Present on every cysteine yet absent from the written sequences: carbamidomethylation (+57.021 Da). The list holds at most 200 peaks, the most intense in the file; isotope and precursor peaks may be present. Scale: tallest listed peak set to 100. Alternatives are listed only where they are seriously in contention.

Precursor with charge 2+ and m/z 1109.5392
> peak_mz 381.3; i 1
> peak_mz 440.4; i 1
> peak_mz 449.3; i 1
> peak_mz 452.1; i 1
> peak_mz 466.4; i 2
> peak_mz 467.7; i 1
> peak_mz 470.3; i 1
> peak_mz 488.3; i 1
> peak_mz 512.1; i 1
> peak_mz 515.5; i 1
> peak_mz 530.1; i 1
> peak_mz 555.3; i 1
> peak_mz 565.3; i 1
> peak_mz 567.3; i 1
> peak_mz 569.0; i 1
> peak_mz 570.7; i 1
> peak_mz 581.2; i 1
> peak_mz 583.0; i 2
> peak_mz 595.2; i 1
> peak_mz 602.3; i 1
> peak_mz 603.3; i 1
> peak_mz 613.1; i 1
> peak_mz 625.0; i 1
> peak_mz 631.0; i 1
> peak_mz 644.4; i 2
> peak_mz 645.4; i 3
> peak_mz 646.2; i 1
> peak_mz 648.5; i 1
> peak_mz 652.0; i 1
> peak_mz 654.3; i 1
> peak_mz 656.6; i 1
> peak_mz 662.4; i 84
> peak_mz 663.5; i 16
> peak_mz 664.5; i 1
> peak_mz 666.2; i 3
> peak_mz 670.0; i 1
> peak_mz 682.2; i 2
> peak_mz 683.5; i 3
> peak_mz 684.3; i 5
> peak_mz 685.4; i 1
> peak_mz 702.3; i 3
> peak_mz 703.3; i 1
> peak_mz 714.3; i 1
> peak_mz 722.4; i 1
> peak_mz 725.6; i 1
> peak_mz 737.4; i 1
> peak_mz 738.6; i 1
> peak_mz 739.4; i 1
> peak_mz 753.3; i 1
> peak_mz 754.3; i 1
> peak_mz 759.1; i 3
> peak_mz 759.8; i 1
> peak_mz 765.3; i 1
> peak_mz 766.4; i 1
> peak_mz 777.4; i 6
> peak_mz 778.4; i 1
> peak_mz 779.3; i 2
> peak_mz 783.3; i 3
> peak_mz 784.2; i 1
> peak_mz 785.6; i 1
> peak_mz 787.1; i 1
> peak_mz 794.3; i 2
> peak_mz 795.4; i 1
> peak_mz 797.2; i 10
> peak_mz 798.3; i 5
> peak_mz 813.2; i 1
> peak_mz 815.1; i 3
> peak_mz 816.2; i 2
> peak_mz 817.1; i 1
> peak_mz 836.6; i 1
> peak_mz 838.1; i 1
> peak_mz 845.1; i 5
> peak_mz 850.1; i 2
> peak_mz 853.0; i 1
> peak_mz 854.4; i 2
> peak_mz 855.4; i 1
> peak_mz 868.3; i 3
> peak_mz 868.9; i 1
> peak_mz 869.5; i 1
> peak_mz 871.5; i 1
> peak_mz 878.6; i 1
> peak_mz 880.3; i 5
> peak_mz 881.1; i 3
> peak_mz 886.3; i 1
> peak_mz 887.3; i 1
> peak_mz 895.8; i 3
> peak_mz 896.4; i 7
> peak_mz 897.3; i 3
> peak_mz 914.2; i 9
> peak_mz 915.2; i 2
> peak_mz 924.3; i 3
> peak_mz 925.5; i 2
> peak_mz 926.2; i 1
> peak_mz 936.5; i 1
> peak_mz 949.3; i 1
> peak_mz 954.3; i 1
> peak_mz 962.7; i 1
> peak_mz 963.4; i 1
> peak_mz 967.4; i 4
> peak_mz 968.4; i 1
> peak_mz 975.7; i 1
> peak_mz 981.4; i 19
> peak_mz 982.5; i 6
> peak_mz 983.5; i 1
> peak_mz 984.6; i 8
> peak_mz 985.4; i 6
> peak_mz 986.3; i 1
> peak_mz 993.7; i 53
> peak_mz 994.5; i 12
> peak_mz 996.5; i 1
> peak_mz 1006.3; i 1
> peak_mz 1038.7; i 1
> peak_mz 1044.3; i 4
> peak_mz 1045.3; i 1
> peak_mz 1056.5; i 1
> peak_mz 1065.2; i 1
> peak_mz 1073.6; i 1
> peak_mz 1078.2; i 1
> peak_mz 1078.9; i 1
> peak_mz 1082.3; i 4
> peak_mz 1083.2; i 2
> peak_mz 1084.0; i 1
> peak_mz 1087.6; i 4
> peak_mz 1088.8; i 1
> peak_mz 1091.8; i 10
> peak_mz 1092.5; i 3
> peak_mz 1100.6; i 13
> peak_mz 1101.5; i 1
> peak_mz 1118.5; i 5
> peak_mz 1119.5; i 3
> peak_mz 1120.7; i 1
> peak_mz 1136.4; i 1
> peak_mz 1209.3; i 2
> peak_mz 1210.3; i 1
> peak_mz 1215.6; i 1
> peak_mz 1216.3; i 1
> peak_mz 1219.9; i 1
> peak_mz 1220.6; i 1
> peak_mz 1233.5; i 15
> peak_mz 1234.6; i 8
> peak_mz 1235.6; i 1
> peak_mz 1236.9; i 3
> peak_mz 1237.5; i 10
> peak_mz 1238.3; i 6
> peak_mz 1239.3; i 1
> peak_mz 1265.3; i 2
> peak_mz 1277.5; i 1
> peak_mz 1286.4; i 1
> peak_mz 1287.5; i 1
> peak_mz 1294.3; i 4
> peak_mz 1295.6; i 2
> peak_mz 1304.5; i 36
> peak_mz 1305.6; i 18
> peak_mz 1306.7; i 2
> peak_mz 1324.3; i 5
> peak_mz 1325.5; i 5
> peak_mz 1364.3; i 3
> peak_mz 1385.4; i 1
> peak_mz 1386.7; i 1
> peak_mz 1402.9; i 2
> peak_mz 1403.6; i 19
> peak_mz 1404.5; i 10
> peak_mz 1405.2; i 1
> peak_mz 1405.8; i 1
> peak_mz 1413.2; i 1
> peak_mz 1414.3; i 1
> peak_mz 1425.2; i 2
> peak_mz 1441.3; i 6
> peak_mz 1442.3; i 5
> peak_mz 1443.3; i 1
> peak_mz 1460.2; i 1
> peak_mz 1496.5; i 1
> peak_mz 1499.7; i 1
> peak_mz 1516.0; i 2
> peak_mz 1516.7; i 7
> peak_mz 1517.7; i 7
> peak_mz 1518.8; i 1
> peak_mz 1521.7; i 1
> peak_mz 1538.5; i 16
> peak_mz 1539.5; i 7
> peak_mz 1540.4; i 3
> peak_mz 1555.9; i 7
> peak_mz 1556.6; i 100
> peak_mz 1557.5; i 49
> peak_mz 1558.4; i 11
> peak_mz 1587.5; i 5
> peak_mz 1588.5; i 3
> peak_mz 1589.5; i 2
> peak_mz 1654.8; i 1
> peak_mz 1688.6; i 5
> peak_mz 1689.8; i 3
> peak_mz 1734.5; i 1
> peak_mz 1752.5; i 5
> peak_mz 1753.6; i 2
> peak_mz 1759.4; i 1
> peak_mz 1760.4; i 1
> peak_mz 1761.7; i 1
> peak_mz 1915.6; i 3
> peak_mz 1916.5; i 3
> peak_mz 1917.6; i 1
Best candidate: MTPEATALVADHGFDPVYGAR
Match probability: 0.99
PTMs: none; Elemental formula: C98H148N26O31S; Calculated monoisotopic mass: 2217.0525 Da; Error: +5.1 ppm; Precursor neutral mass: 2217.064 Da
Ion assignments:
662.4 y6
663.5 y6 13C
684.3 b7-H2O
685.4 b7-H2O 13C
777.4 y7
778.4 y7 13C
794.3 y15++
797.2 b8-H2O
880.3 y17++
896.4 b9-H2O
924.3 y8
925.5 y8 13C
967.4 b10-H2O
968.4 b10-H2O 13C
981.4 y9
982.5 y9 13C
985.4 b10
986.3 b10 13C
993.7 y19++
1118.5 y10
1119.5 y10 13C
1233.5 y11
1234.6 y11 13C
1237.5 b12
1238.3 b12 13C
1304.5 y12
1305.6 y12 13C
1403.6 y13
1404.5 y13 13C
1516.7 y14
1517.7 y14 13C
1538.5 b15-H2O
1539.5 b15-H2O 13C
1556.6 b15
1557.5 b15 13C

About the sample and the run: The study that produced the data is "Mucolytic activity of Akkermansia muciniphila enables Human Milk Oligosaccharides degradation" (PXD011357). Organism: Akkermansia muciniphila ATCC BAA-835. The study asks whether Akkermansia muciniphila can grow on human milk and degrade human milk oligosaccharides using its mucin-degrading enzymes. Label-free proteomics compared cells grown in basal medium with purified mucin (15 h) against cells grown with 10% human milk (48 h), with 4 biological replicates each and each gel lane cut into three slices. Sample details: strain: Muc T (ATCC BAA-835); material: cells; genotype: wild type; medium: basal medium with 0.5% purified mucin; time: 15 h. Enzymatic digestion was performed using trypsin. The instrument was LTQ Orbitrap, and the fragmentation method was CID. Expect fragment mass errors of up to 0.5 m/z.